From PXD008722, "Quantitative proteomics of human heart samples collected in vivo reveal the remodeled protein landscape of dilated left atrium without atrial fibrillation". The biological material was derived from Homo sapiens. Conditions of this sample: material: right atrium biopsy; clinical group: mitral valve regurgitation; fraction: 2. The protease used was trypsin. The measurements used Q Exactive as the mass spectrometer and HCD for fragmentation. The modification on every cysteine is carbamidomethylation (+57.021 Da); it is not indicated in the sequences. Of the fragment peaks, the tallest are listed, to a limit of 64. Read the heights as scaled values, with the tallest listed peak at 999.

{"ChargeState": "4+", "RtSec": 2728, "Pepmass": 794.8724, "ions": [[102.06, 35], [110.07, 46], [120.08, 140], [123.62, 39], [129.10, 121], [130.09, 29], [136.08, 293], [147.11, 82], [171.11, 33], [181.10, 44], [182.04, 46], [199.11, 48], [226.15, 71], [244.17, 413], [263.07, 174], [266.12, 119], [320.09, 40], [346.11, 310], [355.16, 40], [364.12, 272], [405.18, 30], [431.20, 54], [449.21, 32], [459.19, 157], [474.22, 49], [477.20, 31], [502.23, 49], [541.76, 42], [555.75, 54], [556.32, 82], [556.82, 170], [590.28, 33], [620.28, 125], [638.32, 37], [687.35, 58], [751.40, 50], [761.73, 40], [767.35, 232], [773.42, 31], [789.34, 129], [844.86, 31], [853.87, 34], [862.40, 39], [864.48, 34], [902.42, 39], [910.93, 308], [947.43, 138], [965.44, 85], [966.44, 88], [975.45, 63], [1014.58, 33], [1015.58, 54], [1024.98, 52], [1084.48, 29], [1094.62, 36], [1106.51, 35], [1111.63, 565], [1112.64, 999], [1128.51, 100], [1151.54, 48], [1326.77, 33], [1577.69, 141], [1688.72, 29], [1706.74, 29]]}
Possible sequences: {"HQPQEFPTYVEPTN[Deamidated]DEICEAFRKDPK": "very low"}
Peaks accounted for: 244.17 [y_2], 910.93 [y_15^2], 136.08 [Y immonium], 767.35 [b_6], 120.08 [F immonium], 947.43 [b_8-H2O], 620.28 [b_5], 129.10 [y_1-H2O], 266.12 [b_2], 1128.51 [b_9], 966.44 [y_16-H2O^2], 965.44 [b_8], 147.11 [y_1], 226.15 [y_2-H2O], 975.45 [y_16^2], 555.75 [b_9-H2O^2], 1024.98 [y_17^2], 474.22 [b_8-H2O^2], 502.23 [int. PQEF], 110.07 [H immonium], 355.16 [int. PQE], 902.42 [y_15-NH3^2], 862.40 [y_14^2], 1106.51 [y_18^2], 102.06 [E immonium], 590.28 [int. PTYVE], 773.42 [y_6-NH3], 405.18 [int. QEF], 130.09 [y_1-NH3]